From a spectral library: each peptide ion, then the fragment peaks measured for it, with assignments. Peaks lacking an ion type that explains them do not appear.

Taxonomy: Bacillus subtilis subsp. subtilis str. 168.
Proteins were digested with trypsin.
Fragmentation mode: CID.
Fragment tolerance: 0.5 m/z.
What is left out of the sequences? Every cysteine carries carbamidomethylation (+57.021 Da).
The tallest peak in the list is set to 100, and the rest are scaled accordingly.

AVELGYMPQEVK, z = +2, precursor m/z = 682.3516
```
246.18; 11 "y2+"
300.23; 14 "b3+"
413.34; 11 "b4+"
442.31; 11 "a5+"
470.28; 22 "b5+"
597.38; 53 "y10++"
600.41; 82 "y5+"
633.35; 40 "b6+"
673.24; 100 "p-H2O++"
731.47; 83 "y6+"
764.49; 58 "b7+"
894.57; 51 "y7+"
951.50; 97 "y8+"
1064.58; 32 "y9+"
1217.71; 34 "b11+"
```
Conf.: 99%